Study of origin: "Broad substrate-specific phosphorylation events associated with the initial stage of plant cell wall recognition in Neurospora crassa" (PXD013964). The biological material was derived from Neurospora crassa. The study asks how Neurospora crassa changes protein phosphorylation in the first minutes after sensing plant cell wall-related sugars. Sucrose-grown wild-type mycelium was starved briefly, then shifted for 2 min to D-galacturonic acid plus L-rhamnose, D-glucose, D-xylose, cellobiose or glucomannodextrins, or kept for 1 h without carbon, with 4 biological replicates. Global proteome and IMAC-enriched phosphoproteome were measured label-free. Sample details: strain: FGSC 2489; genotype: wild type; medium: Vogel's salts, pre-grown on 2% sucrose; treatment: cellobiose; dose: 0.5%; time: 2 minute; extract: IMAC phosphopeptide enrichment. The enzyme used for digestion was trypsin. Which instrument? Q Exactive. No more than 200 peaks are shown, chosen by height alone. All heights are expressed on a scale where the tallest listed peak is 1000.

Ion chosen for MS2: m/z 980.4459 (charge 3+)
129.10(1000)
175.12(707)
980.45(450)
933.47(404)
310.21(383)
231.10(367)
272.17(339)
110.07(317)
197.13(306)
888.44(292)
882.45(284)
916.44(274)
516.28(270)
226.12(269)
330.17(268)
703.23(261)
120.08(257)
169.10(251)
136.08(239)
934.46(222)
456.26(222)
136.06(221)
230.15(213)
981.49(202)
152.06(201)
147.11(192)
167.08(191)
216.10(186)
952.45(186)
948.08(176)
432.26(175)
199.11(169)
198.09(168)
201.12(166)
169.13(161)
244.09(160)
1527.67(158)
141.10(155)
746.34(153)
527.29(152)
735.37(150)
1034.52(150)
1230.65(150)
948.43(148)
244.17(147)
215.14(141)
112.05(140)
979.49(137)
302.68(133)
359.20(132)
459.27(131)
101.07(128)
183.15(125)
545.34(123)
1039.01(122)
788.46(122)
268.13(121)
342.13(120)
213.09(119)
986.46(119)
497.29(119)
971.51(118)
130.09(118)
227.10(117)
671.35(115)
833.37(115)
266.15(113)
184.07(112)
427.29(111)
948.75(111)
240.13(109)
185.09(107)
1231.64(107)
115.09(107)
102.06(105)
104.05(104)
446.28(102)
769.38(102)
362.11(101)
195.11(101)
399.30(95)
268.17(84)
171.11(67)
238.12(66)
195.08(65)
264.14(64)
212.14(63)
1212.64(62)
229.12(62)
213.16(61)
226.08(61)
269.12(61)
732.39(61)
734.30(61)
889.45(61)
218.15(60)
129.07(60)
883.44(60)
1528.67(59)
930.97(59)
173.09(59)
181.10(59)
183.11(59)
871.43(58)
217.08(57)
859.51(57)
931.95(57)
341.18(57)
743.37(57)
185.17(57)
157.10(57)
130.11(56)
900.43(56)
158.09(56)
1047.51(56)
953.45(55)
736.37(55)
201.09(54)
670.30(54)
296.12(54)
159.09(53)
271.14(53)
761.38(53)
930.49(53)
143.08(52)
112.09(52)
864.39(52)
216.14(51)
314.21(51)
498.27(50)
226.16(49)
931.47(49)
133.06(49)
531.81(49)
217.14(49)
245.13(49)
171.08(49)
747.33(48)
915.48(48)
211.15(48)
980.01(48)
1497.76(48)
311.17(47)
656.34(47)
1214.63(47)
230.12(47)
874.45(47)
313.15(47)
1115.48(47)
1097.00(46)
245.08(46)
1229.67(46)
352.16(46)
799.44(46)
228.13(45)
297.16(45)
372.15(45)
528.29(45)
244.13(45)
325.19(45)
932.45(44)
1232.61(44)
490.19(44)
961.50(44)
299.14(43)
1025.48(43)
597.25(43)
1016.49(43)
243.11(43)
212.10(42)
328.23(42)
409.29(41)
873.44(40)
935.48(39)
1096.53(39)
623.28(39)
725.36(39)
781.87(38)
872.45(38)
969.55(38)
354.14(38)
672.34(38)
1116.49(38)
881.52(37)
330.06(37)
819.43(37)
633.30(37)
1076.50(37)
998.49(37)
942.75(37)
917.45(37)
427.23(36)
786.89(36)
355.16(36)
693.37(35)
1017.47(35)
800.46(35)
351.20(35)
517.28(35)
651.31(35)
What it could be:
* TEVLPVAPPS(ph)PEDPEWEDQSEAPSPR, 75%
* none of these, 25%
Neutral mass: 2938.316 Da
Annotation:
101.07: immonium Q
102.06: immonium E
112.09: immonium R-17
158.09: y1-17
159.09: immonium W
175.12: y1
213.09: b2-18
231.10: b2
272.17: y2
330.17: b3
456.26: y4
527.29: y5
656.34: y6
725.36: y7-18
743.37: y7
871.43: y8
986.46: y9
1115.48: y10
1116.49: y10 M+1
1527.67: y13
1528.67: y13 M+1